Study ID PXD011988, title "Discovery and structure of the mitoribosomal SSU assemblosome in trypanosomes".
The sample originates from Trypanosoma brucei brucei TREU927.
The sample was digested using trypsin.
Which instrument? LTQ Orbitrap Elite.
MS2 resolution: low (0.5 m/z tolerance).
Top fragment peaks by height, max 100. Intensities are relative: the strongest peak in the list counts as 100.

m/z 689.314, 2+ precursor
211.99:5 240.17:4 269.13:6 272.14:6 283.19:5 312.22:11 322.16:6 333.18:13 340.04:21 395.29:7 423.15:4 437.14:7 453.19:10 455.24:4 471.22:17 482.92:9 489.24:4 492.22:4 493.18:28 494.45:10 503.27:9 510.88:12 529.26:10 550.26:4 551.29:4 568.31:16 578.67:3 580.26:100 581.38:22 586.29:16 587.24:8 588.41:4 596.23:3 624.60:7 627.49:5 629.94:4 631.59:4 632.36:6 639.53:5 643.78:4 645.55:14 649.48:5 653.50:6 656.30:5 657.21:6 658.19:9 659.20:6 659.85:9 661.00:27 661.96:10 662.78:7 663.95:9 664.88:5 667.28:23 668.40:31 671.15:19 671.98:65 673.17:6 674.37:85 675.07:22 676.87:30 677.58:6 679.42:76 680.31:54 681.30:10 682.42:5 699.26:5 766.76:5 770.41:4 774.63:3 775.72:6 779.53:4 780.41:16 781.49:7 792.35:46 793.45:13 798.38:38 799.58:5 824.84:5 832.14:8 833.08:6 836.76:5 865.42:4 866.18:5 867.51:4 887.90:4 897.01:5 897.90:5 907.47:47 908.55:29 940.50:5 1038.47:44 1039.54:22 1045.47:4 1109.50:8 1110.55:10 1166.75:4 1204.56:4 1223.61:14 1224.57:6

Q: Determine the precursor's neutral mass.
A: Subtract 1.00728 from the m/z and multiply the result by 2: 1376.613 Da.

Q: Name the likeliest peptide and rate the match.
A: GPGGAMDLVSC(+57.02)GTR
Posterior probability: 99%

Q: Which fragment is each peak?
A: 269.13 b4 | 312.22 a5 | 322.16 b5-H2O | 333.18 y3 | 340.04 b5 | 453.19 b6-H2O | 471.22 b6 | 493.18 y4 | 510.88 y9-H2O^2+ | 568.31 b7-H2O | 580.26 y5 | 581.38 y5 isotope | 586.29 b7 | 587.24 b7 isotope | 661.00 y13^2+ | 679.42 y6 | 699.26 b8 | 770.41 a9 | 780.41 b9-H2O | 781.49 b9-H2O isotope | 792.35 y7 | 793.45 y7 isotope | 798.38 b9 | 799.58 b9 isotope | 867.51 b10-H2O | 907.47 y8 | 908.55 y8 isotope | 1038.47 y9 | 1039.54 y9 isotope | 1045.47 b11 | 1109.50 y10 | 1223.61 y12 | 1224.57 y12 isotope

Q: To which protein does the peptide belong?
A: Succinyl-CoA:3-ketoacid-coenzyme A transferase (Tb11.02.0290, Q386P1), residues 397 to 410.

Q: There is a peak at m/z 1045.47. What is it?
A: At m/z 1045.47: b11, corresponding to the first 11 residues (GPGGAMDLVSC), charge 1+.